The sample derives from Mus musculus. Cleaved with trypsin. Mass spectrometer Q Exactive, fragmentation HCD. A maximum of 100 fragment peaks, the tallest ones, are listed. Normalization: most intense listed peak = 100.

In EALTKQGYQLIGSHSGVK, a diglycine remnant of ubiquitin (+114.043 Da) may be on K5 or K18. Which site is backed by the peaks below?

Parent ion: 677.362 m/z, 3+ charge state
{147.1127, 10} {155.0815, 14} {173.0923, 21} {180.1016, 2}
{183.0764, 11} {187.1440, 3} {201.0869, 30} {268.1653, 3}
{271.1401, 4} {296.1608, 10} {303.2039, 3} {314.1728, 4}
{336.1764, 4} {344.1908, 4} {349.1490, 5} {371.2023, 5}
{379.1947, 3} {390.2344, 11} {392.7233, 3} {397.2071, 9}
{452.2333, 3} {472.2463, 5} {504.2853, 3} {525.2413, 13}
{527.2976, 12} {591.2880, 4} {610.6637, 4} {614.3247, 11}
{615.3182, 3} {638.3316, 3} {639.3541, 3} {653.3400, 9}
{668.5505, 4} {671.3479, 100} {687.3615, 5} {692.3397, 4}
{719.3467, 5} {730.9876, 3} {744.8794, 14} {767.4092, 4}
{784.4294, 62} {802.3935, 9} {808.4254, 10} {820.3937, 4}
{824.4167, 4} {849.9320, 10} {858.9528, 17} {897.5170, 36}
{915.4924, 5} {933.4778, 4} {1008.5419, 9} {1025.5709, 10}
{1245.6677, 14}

So it is K5: EALTK(+114.04)QGYQLIGSHSGVK. The ions y(5) at 527.2976, y(8) at 784.4294 and y(9) at 897.5170 fit K5 and not K18.

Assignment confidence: 0.99
Assignments: y(1) = 147.11, a(2) = 173.09, b(2)-H2O = 183.08, b(2) = 201.09, b(3)-H2O = 296.16, y(3) = 303.20, b(3) = 314.17, y(7)^2 = 336.18, internal TK(+114.04) = 344.19, internal QGY = 349.15, internal K(+114.04)Q = 371.20, y(4) = 390.23, y(8)^2 = 392.72, b(4)-H2O = 397.21, y(10)-H2O^2 = 504.29, y(5) = 527.30, internal K(+114.04)QGY = 591.29, y(16)^3 = 610.66, y(6) = 614.32, b(10)-NH3^2 = 615.32, b(5)-H2O = 639.35, y(7)-H2O = 653.34, y(7) = 671.35, y(13)^2 = 687.36, b(6)-H2O = 767.41, y(8) = 784.43, y(14)^2 = 808.43, b(7)-H2O = 824.42, y(15)^2 = 858.95, y(9) = 897.52, y(16)^2 = 915.49, b(17)-H2O^2 = 933.48, y(10)-NH3 = 1008.54, y(10) = 1025.57, y(12) = 1245.67